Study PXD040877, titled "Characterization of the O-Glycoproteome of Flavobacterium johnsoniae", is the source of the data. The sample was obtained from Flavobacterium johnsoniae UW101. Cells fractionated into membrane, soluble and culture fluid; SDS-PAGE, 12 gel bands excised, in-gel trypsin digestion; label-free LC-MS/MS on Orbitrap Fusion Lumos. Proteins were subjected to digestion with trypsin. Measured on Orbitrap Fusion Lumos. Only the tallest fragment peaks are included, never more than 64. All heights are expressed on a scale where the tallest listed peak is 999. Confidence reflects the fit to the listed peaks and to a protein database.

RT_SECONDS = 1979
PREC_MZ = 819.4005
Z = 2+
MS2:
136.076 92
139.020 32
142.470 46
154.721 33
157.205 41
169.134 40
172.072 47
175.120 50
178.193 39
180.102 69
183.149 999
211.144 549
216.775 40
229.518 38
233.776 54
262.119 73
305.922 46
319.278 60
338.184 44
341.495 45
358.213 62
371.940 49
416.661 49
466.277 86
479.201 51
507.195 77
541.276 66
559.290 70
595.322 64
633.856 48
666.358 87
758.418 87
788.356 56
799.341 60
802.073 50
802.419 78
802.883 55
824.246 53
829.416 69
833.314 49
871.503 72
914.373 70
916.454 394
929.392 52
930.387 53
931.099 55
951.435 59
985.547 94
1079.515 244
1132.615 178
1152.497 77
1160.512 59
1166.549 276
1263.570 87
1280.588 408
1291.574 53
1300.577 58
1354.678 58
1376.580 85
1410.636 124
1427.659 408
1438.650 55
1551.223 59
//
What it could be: {"(+26.02)-ALFNSYSYAEYRK": "likely, 80%"}
Precursor neutral mass: 1636.786 Da
Annotation:
m/z 136.076: Imm-Y
m/z 183.149: a2
m/z 211.144: b2
m/z 262.119: int. FN
m/z 358.213: b3
m/z 466.277: y3
m/z 541.276: b5-18
m/z 559.290: b5
m/z 595.322: y4
m/z 666.358: y5
m/z 829.416: y6
m/z 916.454: y7
m/z 1079.515: y8
m/z 1166.549: y9
m/z 1263.570: y10-17
m/z 1280.588: y10
m/z 1410.636: y11-17
m/z 1427.659: y11